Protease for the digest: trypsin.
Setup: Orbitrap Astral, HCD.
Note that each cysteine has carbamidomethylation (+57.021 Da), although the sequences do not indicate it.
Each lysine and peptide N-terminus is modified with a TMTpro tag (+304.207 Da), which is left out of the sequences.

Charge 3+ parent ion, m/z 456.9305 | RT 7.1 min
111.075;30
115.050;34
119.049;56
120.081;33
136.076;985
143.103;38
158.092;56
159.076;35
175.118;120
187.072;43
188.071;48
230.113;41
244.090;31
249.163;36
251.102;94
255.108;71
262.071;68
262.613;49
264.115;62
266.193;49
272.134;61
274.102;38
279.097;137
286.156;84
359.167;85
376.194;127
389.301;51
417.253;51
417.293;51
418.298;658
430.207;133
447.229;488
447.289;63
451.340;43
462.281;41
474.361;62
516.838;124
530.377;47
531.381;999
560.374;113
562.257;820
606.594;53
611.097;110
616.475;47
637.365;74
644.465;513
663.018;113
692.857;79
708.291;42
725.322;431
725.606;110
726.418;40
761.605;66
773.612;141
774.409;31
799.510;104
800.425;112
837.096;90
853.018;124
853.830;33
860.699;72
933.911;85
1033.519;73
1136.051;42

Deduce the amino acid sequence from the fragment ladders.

Precursor record: m/z 456.9305 | charge 3+ | neutral mass 1367.770 Da.

The y series goes from the C-terminus, and its starting value is water plus a proton (19.018):
y1 175.118: +156.100 = R
y3 376.194: +201.076 = a gap (could be N + S, in either order)
y4 447.229: +71.035 = A
y5 562.257: +115.028 = D
y6 725.322: +163.065 = Y
MH+ - last y ion: 643.45 = residues left unassigned

The b ions, taken from the N-terminus, build up from a proton (1.007):
b1 418.298: +417.291 = L/I with the terminal +304.21
b2 531.381: +113.083 = L/I
b3 644.465: +113.084 = L/I

These singly charged ions give only part of the sequence: LLLYDA<gap 201.076>R. I and L are not distinguished.

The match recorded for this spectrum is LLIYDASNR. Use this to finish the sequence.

Gap 201.076 -> SN (201.075)
Total: 1367.773 Da calculated, 1367.770 Da from the precursor.

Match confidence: high
Peak identities: imm. Y (136.076), y(1)-NH3 (158.092), int(AS) (159.076), y(1) (175.118), int(DA) (187.072), int(YD-CO) (251.102), y(2)-NH3 (272.134), int(DAS) (274.102), int(YD) (279.097), y(3)-NH3 (359.167), y(3) (376.194), b(1) (418.298), y(4)-NH3 (430.207), y(4) (447.229), b(2) (531.381), y(5) (562.257), a(3) (616.475), b(3) (644.465), y(6)-NH3 (708.291), y(6) (725.322)